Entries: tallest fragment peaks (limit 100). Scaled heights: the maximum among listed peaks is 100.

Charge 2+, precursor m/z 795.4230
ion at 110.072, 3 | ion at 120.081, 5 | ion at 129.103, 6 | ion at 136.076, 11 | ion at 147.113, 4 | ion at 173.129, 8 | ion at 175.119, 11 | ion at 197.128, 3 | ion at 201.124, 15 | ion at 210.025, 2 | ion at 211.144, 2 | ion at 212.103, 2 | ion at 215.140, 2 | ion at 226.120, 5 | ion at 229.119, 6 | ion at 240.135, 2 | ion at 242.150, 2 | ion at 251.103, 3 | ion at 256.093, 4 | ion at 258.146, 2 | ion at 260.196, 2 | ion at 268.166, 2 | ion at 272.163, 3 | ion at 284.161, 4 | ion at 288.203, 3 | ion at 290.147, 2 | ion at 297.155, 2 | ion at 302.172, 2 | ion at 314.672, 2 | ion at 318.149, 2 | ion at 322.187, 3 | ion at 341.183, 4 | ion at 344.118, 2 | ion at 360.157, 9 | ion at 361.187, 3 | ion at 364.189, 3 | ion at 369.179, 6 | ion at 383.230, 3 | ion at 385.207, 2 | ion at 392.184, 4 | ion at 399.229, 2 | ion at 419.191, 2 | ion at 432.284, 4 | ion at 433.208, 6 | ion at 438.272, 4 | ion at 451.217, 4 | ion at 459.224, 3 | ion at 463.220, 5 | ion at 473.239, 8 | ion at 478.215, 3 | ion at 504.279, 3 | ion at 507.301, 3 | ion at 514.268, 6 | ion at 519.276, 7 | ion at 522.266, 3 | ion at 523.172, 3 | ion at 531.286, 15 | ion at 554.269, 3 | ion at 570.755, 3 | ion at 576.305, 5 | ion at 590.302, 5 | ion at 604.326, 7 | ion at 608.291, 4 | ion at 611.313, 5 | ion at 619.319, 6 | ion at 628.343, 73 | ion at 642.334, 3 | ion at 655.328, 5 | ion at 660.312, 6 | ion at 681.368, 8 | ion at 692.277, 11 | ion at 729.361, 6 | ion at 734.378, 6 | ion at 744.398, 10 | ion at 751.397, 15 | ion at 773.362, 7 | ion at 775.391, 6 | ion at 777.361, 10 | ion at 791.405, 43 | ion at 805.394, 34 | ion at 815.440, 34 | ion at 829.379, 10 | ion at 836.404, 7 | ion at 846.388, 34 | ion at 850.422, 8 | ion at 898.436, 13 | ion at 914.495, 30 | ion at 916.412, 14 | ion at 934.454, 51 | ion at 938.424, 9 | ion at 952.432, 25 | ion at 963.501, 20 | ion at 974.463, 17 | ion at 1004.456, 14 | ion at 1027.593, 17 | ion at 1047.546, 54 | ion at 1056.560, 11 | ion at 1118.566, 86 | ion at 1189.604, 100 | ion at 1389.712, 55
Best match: TVTVAALENTAAC[Carbamidomethyl]IR (high, 99%)
Theoretical neutral mass: 1588.8243 Da | Matched intensity: 39% | Organism: Toxoplasma gondii | Residues the ladder does not order: T1-V2, N9-T10, A12-C13
Labelled peaks: 173.129 [a2]; 175.119 [y1]; 201.124 [b2]; 242.150 [VAA internal]; 272.163 [TVA internal]; 284.161 [b3-18]; 288.203 [y2]; 302.172 [b3]; 383.230 [b4-18]; 385.207 [AALE internal]; 519.276 [y4]; 590.302 [y5]; 805.394 [y7]; 934.454 [y8]; 1047.546 [y9]; 1118.566 [y10]; 1189.604 [y11]; 1389.712 [y13]

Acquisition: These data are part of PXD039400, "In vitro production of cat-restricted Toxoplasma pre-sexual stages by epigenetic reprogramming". Species in the dataset: Homo sapiens and Toxoplasma gondii RH. Infected human fibroblasts were lysed in cell lysis buffer. Proteins were stacked on a NuPAGE gel and digested in-gel with trypsin. NanoLC-MS/MS used a 200 cm µPAC column, a 360-min gradient and a Q Exactive HF. Recorded for this sample: strain: RH AP2XII-1 mAID / AP2XI-2 mAID; material: infected human foreskin fibroblast cells; genotype: AP2XII-1 and AP2XI-2 conditional double knockdown (auxin-inducible degron); treatment: indole-3-acetic acid (AP2 depletion); time: 48 h; medium: DMEM with 10% fetal bovine serum. For digestion, trypsin was used. The instrument was Q Exactive HF.